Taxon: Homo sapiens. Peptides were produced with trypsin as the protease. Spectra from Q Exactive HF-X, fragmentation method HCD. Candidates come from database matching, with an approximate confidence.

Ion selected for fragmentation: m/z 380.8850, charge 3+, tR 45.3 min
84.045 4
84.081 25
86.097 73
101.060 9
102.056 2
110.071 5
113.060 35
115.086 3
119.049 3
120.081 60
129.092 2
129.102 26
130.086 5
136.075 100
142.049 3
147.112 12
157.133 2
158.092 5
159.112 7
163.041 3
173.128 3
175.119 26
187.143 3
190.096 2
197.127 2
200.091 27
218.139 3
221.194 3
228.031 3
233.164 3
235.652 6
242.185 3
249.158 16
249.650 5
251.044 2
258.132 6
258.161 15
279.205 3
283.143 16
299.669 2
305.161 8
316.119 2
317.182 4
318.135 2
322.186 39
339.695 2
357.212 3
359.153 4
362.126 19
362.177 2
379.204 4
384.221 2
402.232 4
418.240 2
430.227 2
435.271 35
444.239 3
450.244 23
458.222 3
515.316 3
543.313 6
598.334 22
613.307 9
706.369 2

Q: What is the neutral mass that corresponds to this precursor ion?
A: Neutral mass = 3 × (m/z − 1.00728) = 1139.633 Da.

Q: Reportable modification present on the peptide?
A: Negative.

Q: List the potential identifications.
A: LKDSVYIFR
How sure: high

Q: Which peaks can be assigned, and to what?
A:
ion	m/z
Y immonium	136.075
L/I immonium	86.097
F immonium	120.081
y2	322.186
y3	435.271
y1	175.119
K-NH3 immonium	84.081
y4	598.334
y2-NH3	305.161
b5	543.313
y1-NH3	158.092
b2	242.185
b4	444.239
b3	357.212
y3 2+	218.139
a5	515.316
internal-KDSV	430.227
b6	706.369
y4 2+	299.669
y3-NH3	418.240

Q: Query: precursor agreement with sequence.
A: Referenced to the computed m/z of 380.8852, the error is -0.6 ppm.

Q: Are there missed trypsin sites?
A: 1; cleavage was missed after K2.

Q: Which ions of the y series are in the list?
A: y1, y2, y3 and y4.

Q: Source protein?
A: General transcription factor 3C polypeptide 5 (GTF3C5, Q9Y5Q8), residues 388 to 396.